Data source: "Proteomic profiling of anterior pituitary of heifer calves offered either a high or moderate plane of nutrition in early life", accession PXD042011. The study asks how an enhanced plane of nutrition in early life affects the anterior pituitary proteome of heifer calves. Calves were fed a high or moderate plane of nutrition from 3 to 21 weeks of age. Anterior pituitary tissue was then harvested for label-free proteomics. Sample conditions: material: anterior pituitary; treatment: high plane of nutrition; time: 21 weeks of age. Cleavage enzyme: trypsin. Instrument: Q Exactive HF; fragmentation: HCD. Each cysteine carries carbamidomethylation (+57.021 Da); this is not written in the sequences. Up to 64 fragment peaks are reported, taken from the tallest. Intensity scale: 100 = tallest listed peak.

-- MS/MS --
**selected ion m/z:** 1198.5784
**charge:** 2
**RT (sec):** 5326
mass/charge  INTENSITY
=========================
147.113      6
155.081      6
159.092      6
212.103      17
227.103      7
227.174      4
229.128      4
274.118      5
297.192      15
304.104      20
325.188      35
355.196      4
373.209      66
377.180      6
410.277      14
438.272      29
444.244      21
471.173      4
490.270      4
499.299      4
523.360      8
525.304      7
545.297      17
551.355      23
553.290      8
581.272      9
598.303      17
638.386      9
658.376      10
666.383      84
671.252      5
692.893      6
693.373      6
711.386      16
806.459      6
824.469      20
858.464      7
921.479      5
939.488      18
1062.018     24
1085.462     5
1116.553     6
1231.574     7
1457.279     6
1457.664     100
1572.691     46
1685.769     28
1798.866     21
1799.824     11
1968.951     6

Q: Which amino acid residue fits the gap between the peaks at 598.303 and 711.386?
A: The spacing comes out at 113.083. That corresponds to leucine or isoleucine (L/I), residue mass 113.084.

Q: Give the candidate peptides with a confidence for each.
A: WSPGGLLLDPEDEEAELTAPEK
Match confidence: firm, 99%
Close rivals: none in contention

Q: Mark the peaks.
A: 1457.664 y13+, 373.209 y3+, 1572.691 y14+, 325.188 internal-PGGL, 438.272 internal-PGGLL, 1685.769 y15+, 1062.018 y20++, 551.355 internal-PGGLLL, 444.244 y4+, 1798.866 y16+, 824.469 b8+, 939.488 b9+, 212.103 internal-PGG, 598.303 b6+, 545.297 y5+, 711.386 b7+, 658.376 y6+, 858.464 y8+, 1231.574 y11+, 227.103 internal-PE, 1968.951 y18+, 693.373 b7-H2O+, 147.113 y1+, 806.459 b8-H2O+, 159.092 immonium W, 155.081 internal-PG, 1116.553 y10+, 671.252 internal-PEDEEA, 921.479 b9-H2O+, 274.118 b2+, 471.173 internal-PEDE, 227.174 internal-LL, 355.196 y3-H2O+

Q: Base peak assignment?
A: m/z: 1457.664 | Ion: y13+ | Description: the last 13 residues (PEDEEAELTAPEK), charge 1+